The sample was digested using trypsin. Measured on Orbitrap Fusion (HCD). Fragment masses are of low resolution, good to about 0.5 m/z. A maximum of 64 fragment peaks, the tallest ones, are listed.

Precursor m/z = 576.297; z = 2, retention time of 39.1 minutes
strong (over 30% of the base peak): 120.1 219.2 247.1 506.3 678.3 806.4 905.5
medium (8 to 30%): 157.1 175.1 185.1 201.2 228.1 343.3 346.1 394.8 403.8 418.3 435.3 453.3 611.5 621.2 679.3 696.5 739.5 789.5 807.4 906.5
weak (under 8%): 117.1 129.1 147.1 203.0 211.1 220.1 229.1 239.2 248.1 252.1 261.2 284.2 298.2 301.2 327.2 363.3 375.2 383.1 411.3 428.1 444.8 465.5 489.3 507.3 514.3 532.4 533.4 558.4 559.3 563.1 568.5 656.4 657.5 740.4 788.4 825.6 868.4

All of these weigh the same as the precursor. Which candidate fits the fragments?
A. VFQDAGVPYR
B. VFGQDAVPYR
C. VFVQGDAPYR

C: VFVQGDAPYR. Counting the matched b and y ions gives 6 for A, 5 for B and 11 for C.

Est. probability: 0.99
Ion assignments: 247.1 [b2]; 219.2 [a2]; 678.3 [y6]; 506.3 [y4]; 806.4 [y7]; 905.5 [y8]; 120.1 [imm. F]; 435.3 [y3]; 394.8 [y7-H2O++]; 807.4 [y7 iso1]; 679.3 [y6 iso1]; 403.8 [y7++]; 157.1 [y1-H2O]; 906.5 [y8 iso1]; 621.2 [y5]; 453.3 [y8++]; 346.1 [b3]; 175.1 [y1]; 418.3 [y3-NH3]; 507.3 [y4 iso1]; 788.4 [y7-H2O]; 514.3 [b5-NH3]